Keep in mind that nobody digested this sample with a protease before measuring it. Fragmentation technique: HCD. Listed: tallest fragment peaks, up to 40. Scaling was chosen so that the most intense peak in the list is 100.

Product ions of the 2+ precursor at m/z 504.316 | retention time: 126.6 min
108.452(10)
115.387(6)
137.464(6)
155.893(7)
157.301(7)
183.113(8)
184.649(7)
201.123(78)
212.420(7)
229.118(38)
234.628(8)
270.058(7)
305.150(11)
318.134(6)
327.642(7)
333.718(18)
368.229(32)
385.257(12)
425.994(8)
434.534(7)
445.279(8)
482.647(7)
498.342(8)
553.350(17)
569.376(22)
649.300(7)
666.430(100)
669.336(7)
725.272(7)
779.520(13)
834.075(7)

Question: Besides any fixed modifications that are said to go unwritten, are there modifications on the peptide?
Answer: Negative.

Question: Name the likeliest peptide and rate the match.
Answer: EVIPALPRL
Match confidence: almost certain, 99%

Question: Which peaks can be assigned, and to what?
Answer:
a2: 201.123
b2: 229.118
y6 2+: 333.718
y3-NH3: 368.229
y3: 385.257
y4: 498.342
y5: 569.376
y6: 666.430
y7: 779.520

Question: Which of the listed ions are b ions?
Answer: b2.

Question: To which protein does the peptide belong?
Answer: Trafficking protein particle complex subunit 9 (TRAPPC9, Q96Q05), residues 689 to 697.

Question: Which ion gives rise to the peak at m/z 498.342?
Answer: For m/z 498.342, the assignment is y4: the last 4 residues (LPRL), charge 1+.